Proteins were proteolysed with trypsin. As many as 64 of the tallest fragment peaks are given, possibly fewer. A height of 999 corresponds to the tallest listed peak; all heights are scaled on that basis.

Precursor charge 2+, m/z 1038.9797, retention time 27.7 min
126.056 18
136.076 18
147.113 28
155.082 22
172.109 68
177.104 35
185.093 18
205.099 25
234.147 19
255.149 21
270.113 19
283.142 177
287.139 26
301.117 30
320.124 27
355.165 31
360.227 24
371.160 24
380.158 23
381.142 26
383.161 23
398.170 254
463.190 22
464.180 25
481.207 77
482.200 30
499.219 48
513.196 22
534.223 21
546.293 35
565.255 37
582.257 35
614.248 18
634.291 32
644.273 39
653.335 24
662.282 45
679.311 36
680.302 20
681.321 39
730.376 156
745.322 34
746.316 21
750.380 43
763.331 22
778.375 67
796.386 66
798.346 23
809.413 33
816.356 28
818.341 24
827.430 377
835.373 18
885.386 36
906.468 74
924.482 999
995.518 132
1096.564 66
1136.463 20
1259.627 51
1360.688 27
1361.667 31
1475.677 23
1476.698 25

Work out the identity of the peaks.
y1 = 147.113, y3 = 360.227, y5 = 546.293, y7 = 730.376, y8 = 827.430, y9 = 924.482, y10 = 995.518, y11 = 1096.564, y12 = 1259.627, y13 = 1360.688, y14 = 1475.677, b2 = 205.099, b3 = 320.124, b8 = 818.341, y8-H2O = 809.413, y9-H2O = 906.468, b11-NH3 = 1136.463, a2 = 177.104, int. PG = 155.082, int. PS = 185.093, int. PGQ = 283.142, int. GQD = 301.117, int. PSGE = 371.160, int. DPGQ = 398.170, int. PGQDT = 499.219, int. PPSGEN = 582.257, int. PGQDTY = 662.282, immonium Y = 136.076

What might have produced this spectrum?
GFDPGQDTYTAPPPSGENVK
Confidence in the match: 99%